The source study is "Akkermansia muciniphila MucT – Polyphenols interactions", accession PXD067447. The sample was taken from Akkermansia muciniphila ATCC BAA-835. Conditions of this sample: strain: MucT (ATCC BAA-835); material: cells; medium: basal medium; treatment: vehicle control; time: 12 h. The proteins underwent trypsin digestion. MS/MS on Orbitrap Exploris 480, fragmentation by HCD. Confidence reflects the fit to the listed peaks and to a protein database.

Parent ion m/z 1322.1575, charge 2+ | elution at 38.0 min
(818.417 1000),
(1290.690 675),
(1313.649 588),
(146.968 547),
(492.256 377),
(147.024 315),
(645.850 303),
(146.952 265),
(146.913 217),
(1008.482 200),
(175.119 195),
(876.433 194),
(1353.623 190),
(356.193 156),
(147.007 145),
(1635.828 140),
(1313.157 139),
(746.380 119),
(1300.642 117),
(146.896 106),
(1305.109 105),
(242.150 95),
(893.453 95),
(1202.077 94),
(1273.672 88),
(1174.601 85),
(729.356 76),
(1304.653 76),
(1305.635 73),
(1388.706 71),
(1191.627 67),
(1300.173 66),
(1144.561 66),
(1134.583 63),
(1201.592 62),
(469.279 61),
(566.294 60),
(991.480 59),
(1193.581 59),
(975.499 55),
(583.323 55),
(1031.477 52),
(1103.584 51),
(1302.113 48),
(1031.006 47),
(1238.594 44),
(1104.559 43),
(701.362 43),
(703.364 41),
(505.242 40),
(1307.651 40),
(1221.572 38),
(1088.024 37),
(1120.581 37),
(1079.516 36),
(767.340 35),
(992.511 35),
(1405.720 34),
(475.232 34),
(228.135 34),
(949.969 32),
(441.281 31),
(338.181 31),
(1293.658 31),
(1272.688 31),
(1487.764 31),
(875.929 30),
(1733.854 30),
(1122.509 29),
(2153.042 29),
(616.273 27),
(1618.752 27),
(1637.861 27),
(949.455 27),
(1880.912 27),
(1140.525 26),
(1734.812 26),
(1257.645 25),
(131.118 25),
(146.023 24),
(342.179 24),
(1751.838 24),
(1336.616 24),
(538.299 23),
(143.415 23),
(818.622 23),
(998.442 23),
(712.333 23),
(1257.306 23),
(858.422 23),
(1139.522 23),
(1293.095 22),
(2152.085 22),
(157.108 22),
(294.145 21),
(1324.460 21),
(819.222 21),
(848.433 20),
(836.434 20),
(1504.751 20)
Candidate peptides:
* LQNLNYFDMVDVAQVGSTRPGYR, confident
Modifications: none; Molecular formula: C116H179N33O36S; Calculated monoisotopic mass: 2642.2911 Da; Error: +3.5 ppm; Intensity explained: 65%; Backbone bonds with an ion: 17 of 22; Protein: Outer membrane protein assembly factor BamA (Amuc_1053, B2UQZ4); Neutral mass: 2642.300 Da; Residues whose order the peaks leave open: L1-Q2, V15-G16, S17-R19, P20-G21
Peak identities: 175.119 is y1; 338.181 is y2; 492.256 is y4; 836.434 is y7; 992.511 is y9; 1120.581 is y10; 1191.627 is y11; 1290.690 is y12; 645.850 is y12^2+; 1405.720 is y13; 703.364 is y13^2+; 1635.828 is y15; 818.417 is y15^2+; 875.929 is y16^2+; 949.455 is y17^2+; 1031.006 is y18^2+; 1088.024 is y19^2+; 1144.561 is y20^2+; 1201.592 is y21^2+; 242.150 is b2; 356.193 is b3; 469.279 is b4; 583.323 is b5; 746.380 is b6; 893.453 is b7; 1008.482 is b8; 1139.522 is b9; 1238.594 is b10; 1353.623 is b11; 2152.085 is b19; 157.108 is y1-H2O; 475.232 is y4-NH3; 975.499 is y9-NH3; 1174.601 is y11-NH3; 1272.688 is y12-H2O; 1273.672 is y12-NH3; 1388.706 is y13-NH3; 1487.764 is y14-NH3; 1880.912 is y17-NH3; 1079.516 is y19-NH3^2+; 566.294 is b5-NH3; 729.356 is b6-NH3; 876.433 is b7-NH3; 1122.509 is b9-NH3; 1221.572 is b10-NH3; 441.281 is a4; 1313.157 is precursor-H2O^2+; 1313.649 is precursor-NH3^2+; 228.135 is int. NL; 342.179 is int. NLN; 505.242 is int. NLNY; 1140.525 is b9 13C